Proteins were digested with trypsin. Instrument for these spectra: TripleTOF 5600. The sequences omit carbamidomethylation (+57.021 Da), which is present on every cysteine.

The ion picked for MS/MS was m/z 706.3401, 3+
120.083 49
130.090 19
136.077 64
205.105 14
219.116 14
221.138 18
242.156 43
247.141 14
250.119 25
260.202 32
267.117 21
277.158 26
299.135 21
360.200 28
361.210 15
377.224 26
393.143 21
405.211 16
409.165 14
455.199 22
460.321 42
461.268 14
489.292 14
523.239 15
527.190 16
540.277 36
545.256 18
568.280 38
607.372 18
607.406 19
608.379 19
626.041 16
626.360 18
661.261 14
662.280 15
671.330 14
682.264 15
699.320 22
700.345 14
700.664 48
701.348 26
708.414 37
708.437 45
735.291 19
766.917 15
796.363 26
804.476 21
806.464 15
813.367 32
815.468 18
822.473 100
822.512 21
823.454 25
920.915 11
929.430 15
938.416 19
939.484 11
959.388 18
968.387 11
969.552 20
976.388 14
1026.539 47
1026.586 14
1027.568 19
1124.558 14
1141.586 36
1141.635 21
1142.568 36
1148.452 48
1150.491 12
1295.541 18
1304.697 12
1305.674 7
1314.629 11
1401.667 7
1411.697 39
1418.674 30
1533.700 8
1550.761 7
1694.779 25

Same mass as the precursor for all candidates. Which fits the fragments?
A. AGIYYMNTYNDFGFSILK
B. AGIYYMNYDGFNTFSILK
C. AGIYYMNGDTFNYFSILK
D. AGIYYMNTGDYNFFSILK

B, that is, AGIYYMNYDGFNTFSILK. The counts of b and y ions that match are 9 for A, 15 for B, 9 for C and 9 for D.

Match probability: 0.99
Fragment ions:
y2 +LK	260.20
y4 +SI	460.32
y5 +F	607.37
y6 +T	708.44
y7 +N	822.47
y8 +F	969.55
y10 +DG	1141.59
y12 +NY	1418.67
y15^2+ +YYM	938.42
b4	405.21
b5 +Y	568.28
b6 +M	699.32
b7 +N	813.37
b10 +YDG	1148.45
b11 +F	1295.54
y7-18	804.48
y10-17	1124.56
y12-17	1401.67
y12-17^2+	701.35
y14-18	1694.78
y15-18^2+	929.43
b8-17	959.39
precursor-18^3+	700.35
precursor-17^3+	700.66
int(IY)	277.16
int(NYD)	393.14
imm(F)	120.08
imm(Y)	136.08